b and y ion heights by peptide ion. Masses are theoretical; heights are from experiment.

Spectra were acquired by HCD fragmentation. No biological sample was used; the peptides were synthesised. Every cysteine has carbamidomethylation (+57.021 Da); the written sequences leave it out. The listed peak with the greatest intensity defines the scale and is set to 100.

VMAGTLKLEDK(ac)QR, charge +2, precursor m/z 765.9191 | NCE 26
175.119 15 y_1
473.283 96 y_3
573.307 19 b_6
588.310 16 y_4
615.346 17 y_10^2
650.865 100 y_11^2
716.385 26 y_12^2
717.353 48 y_5
814.486 20 b_8
830.437 74 y_6
958.532 74 y_7
1058.555 56 b_10
1071.616 49 y_8
1300.722 19 y_11

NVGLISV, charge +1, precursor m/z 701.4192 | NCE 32
205.118 8 y_2
214.119 75 b_2
271.140 100 b_3
318.202 5 y_3
384.224 69 b_4
497.308 7 b_5
584.340 2 b_6

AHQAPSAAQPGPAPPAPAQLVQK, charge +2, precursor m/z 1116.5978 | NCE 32
209.103 25 b_2
275.171 4 y_2
337.162 42 b_3
374.240 6 y_3
408.199 43 b_4
487.324 3 y_4
663.321 11 b_7
685.893 4 y_14^2
686.420 3 y_6
734.358 27 b_8
783.472 35 y_7
862.417 80 b_9
873.440 5 b_19^2
913.002 11 y_19^2
951.562 10 y_9
1016.491 10 b_11
1048.615 100 y_10
1184.581 53 b_13
1216.705 12 y_12
1273.726 5 y_13
1370.779 95 y_14
1449.723 12 b_16
1569.875 4 y_16
1824.997 9 y_19

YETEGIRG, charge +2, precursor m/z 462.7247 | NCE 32
232.140 5 y_2
293.113 18 b_2
345.224 2 y_3
394.161 1 b_3
402.246 29 y_4
531.289 19 y_5
632.336 100 y_6
761.379 32 y_7